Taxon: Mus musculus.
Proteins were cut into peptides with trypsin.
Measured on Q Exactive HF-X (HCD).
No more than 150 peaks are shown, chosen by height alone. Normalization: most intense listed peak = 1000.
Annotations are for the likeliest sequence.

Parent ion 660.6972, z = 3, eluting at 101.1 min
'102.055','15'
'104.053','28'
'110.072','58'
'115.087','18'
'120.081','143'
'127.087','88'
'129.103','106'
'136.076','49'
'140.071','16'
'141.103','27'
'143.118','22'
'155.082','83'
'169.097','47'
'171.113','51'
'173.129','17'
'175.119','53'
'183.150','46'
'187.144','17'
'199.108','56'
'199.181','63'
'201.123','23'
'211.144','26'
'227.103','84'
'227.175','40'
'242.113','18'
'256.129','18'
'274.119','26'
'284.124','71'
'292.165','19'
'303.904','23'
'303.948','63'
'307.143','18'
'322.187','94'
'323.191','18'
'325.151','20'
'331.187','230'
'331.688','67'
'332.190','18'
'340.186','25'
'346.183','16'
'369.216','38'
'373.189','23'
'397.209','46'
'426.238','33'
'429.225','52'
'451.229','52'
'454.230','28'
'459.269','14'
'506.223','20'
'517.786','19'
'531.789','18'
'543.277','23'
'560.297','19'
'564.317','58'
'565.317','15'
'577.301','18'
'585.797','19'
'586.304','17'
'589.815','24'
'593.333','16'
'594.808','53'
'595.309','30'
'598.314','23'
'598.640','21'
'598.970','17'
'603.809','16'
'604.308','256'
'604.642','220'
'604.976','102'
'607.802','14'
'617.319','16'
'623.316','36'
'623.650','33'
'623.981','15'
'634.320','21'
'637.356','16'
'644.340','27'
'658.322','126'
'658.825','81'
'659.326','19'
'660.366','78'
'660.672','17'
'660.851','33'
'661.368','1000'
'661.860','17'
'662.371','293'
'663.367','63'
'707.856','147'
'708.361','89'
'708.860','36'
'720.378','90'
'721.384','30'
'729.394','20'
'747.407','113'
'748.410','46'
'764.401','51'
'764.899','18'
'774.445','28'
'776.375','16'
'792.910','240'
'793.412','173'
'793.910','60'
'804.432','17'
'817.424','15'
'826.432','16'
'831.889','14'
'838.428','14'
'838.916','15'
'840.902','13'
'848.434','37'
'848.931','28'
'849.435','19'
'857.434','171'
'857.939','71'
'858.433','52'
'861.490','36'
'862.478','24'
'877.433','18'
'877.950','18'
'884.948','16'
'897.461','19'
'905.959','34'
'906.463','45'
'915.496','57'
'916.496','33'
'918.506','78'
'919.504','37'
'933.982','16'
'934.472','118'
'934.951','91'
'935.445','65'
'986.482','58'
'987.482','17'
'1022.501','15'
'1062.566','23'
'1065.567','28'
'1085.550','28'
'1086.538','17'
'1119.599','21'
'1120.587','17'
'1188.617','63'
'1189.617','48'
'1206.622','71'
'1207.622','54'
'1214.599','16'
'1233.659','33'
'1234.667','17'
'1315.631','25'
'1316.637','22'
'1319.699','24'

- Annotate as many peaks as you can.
  102.055 E immonium, 120.081 F immonium, 127.087 a2, 136.076 Y immonium, 155.082 b2, 175.119 y1, 242.113 b3, 322.187 y2, 323.191 y2 M+1, 325.151 b4-H2O, 331.187 y5^2, 331.688 y5^2 M+1, 332.190 y5^2 M+2, 340.186 PIE internal, 373.189 PAFG internal, 451.229 y3, 506.223 b5, 531.789 b10^2, 560.297 b11^2, 564.317 y4, 565.317 y4 M+1, 577.301 PSTYK internal, 594.808 b12-H2O^2, 595.309 b12-H2O^2 M+1, 603.809 b12^2, 634.320 b6, 644.340 y5-NH3, 729.394 b7-H2O, 747.407 b7, 748.410 b7 M+1, 774.445 y6, 826.432 b8-H2O, 861.490 y7, 915.496 b9, 916.496 b9 M+1, 918.506 y8, 919.504 y8 M+1, 1062.566 b10, 1065.567 y9, 1119.599 b11, 1188.617 b12-H2O, 1189.617 b12-H2O M+1, 1206.622 b12, 1207.622 b12 M+1, 1233.659 y11, 1234.667 y11 M+1, 1319.699 b13

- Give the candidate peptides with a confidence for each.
    GPSTYKIPAFGSIPIEFR (prob. 90%)

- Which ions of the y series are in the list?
  y1, y2, y3, y4, y5, y6, y7, y8, y9 and y11.

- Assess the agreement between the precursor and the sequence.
  Referenced to the computed m/z of 660.6912, the error is +9.1 ppm.

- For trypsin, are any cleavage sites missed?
  The missed-cleavage count is 1, with no cut after K6.